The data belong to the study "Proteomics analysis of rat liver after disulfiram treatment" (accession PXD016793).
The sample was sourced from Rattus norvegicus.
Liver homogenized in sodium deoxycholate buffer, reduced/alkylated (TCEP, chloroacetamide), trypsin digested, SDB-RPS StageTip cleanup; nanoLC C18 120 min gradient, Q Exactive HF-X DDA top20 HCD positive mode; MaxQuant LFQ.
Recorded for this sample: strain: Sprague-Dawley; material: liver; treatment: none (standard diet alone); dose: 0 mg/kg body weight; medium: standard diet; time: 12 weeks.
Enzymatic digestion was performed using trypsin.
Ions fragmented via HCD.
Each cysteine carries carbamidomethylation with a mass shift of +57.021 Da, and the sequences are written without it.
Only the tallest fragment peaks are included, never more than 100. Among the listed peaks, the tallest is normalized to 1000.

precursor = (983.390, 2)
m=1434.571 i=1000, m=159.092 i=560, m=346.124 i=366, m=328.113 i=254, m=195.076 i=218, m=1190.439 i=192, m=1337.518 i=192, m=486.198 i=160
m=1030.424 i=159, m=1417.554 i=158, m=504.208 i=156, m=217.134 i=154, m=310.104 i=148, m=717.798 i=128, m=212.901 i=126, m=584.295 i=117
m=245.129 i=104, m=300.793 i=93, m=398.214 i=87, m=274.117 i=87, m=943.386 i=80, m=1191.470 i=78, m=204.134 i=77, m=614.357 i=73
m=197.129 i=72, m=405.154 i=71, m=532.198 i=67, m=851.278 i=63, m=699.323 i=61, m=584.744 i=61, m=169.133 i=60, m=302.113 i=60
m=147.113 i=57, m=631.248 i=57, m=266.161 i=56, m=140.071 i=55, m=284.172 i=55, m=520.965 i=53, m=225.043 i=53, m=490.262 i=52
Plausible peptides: {"ETDWPFCSDEDWNHK": "almost certain"}
PTMs: only the fixed ones | Share of listed intensity explained: 73% | Bonds covered: 11 of 14 | Protein: Fibrinogen alpha chain (Fga, P06399) | Neutral mass: 1964.765 Da
Annotation:
  147.113 y1
  284.172 y2
  398.214 y3
  584.295 y4
  699.323 y5
  943.386 y7
  1030.424 y8
  1190.439 y9
  1337.518 y10
  1434.571 y11
  717.798 y11^2
  346.124 b3
  532.198 b4
  266.161 y2-18
  1417.554 y11-17
  328.113 b3-18
  504.208 a4
  217.134 internal PF-28
  245.129 internal PF
  274.117 internal DW-28
  302.113 internal DW
  159.092 imm. W